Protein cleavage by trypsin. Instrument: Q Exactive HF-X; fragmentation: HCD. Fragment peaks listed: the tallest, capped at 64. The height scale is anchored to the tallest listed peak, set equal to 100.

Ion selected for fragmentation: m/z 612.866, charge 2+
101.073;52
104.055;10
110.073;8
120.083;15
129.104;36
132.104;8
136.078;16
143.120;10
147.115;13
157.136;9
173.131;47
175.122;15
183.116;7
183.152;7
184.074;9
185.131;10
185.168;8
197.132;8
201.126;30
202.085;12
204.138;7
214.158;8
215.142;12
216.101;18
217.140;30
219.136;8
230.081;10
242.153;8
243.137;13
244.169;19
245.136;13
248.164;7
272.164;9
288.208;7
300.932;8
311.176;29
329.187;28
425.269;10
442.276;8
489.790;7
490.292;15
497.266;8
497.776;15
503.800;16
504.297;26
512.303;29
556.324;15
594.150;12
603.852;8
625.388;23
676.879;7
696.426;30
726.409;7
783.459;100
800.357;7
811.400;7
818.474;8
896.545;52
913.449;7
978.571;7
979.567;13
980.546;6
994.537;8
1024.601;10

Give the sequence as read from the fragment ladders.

The precursor's neutral mass is 1223.717 Da, given m/z 612.866 and charge 2+.

y-ion ladder, read starting at the C-terminus, from H2O plus a proton (19.018):
y1 175.122: +156.104 = R
y2 288.208: +113.086 = L/I
y3 425.269: +137.061 = H
y4 512.303: +87.034 = S
y5 625.388: +113.085 = L/I
y6 696.426: +71.038 = A
y7 783.459: +87.033 = S
y8 896.545: +113.086 = L/I
y9 1024.601: +128.056 = Q
From the end of the y ladder to the whole peptide (MH+): 200.12 = tentatively L/I + S, or T + V, order unknown

Starting from a proton (1.007), the b series reads from the N-terminus:
b2 201.126: +200.119 = tentatively L/I + S, or T + V, order unknown
b3 329.187: +128.061 = Q
b4 442.276: +113.089 = L/I

Partial sequence: [200.119]QLSALSHLR. Read L as L or I.

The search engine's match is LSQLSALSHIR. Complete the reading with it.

LS weighs 200.116, for the gap of 200.119.
The whole peptide comes to 1223.699 Da, against 1223.717 measured.

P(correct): 99%
Matched peaks:
101.073	imm. Q
110.073	imm. H
157.136	int. AL-CO
173.131	a2
175.122	y1
183.116	b2-H2O
185.131	int. AL
201.126	b2
214.158	int. QL-CO
216.101	int. SQ
242.153	int. QL
272.164	int. LSA
288.208	y2
311.176	b3-H2O
329.187	b3
425.269	y3
442.276	b4
503.800	y9-H2O++
504.297	y9-NH3++
512.303	y4
556.324	y10++
625.388	y5
696.426	y6
783.459	y7
896.545	y8
1024.601	y9